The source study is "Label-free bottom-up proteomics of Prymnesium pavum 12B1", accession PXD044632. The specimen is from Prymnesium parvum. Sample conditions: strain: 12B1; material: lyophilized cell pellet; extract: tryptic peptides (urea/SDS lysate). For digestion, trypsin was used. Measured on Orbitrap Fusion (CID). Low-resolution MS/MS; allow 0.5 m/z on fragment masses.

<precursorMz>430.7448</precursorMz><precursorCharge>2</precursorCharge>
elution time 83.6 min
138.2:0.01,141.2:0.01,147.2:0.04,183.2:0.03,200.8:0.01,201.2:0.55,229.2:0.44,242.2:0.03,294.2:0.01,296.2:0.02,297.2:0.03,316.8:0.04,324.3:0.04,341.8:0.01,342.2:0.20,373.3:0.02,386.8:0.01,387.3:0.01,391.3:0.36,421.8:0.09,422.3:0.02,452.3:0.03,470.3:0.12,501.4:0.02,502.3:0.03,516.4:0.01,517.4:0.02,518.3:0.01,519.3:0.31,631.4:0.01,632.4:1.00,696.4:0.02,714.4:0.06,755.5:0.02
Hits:
1. DLLQPFK (0.99)
Modifications: none; Chemical formula: C41H65N9O11; Mass error: -6.2 ppm; Matched intensity: 92%; Backbone bonds with an ion: 5 of 6; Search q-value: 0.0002; From protein: Plant heme peroxidase family profile domain-containing protein (AB1Y20_001053, A0AB34K9R8); Species: Prymnesium parvum; Order not shown by the fragments: D1-L2
Assigned peaks:
y(1) 147.2
y(2) 294.2
y(3) 391.3
y(4) 519.3
y(5) 632.4
y(5)²⁺ 316.8
b(2) 229.2
b(3) 342.2
b(4) 470.3
b(6) 714.4
y(4)-NH3 502.3
b(3)-H2O 324.3
b(4)-H2O 452.3
b(6)-H2O 696.4
a(2) 201.2
precursor-H2O²⁺ 421.8